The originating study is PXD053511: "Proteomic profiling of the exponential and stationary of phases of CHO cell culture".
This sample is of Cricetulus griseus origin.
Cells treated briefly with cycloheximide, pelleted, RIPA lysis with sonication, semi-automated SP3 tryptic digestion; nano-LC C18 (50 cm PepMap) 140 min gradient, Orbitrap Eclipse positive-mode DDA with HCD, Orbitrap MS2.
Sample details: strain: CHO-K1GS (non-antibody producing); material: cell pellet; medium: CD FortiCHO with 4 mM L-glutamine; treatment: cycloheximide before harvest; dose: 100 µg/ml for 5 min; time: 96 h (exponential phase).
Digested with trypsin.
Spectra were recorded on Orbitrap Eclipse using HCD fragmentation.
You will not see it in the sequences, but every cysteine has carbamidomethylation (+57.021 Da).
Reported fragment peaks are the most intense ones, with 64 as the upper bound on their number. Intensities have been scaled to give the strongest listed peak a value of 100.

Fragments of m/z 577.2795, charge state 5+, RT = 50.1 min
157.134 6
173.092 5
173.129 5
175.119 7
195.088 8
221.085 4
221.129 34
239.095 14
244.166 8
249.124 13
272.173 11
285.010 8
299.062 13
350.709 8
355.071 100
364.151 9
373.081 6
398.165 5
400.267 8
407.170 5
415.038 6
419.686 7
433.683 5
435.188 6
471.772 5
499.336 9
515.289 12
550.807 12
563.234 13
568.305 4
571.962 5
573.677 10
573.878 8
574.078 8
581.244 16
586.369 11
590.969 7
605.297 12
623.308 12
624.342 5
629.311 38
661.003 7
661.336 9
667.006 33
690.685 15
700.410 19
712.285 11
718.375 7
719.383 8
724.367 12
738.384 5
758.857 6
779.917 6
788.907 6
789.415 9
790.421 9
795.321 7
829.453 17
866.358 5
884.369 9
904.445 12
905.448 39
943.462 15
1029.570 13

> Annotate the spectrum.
{"173.09": "internal-TA", "175.12": "y1", "195.09": "b2", "239.10": "b5-NH3++", "272.17": "y2", "350.71": "y6++", "398.17": "b8-H2O++", "400.27": "y3", "407.17": "b8++", "433.68": "b9-H2O++", "471.77": "y8++", "499.34": "y4", "515.29": "y9++", "550.81": "y10++", "563.23": "b6-H2O", "571.96": "y15+++", "573.68": "precursor-H2O^5", "573.88": "precursor-NH3^5", "574.08": "precursor-NH3^5 isotope", "581.24": "b6", "586.37": "y5", "590.97": "y16+++", "624.34": "y11++", "629.31": "y17+++", "667.01": "y18+++", "690.69": "y19+++", "700.41": "y6", "712.29": "b7", "724.37": "y20+++", "738.38": "y13++", "788.91": "y14++", "789.42": "y14++ isotope", "795.32": "b8-H2O", "829.45": "y7", "866.36": "b9-H2O", "884.37": "b9", "943.46": "y17++", "1029.57": "y9"}

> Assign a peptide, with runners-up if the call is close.
1) GHQNGSMTAIN(deam)GHTNNFASLENSVKPR | highly likely